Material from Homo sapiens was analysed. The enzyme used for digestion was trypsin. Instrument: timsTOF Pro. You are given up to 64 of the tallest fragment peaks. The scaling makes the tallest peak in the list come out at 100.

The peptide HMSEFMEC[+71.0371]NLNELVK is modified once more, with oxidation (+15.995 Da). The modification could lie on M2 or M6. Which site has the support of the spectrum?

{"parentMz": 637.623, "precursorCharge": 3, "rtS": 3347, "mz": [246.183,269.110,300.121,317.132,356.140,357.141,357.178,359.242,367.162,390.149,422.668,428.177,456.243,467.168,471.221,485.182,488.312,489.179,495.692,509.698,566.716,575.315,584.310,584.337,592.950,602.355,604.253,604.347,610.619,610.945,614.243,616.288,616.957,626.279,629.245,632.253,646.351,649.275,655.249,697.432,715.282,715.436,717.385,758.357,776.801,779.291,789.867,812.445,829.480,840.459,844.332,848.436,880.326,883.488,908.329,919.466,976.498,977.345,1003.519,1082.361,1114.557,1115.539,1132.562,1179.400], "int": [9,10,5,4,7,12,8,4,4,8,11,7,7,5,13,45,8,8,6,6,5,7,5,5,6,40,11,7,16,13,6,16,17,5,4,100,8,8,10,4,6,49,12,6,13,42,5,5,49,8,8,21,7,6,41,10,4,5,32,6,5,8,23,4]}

The site is M6, and the peptide is written HMSEFM[+15.9949]EC[+71.0371]NLNELVK. Placement on M6 fits b2 at 269.110, b4 at 485.182 and b5 at 632.253; placement on M2 does not.

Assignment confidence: 99%
What each peak is: y2 246.183 | b2 269.110 | b3 356.140 | int. LNE 357.178 | b6++ 390.149 | b4-H2O 467.168 | int. NLNE 471.221 | b4 485.182 | y4 488.312 | y5-H2O 584.337 | y5 602.355 | b5-H2O 614.243 | parent-CH4SO+++ 616.288 | b5 632.253 | b10++ 655.249 | y6-H2O 697.432 | y6 715.436 | b12++ 776.801 | b6 779.291 | y7-NH3 812.445 | y7 829.480 | b7-CH4SO 844.332 | b7 908.329 | y8 1003.519 | b8 1082.361 | y9-H2O 1114.557 | y9-NH3 1115.539 | y9 1132.562 | b9-NH3 1179.400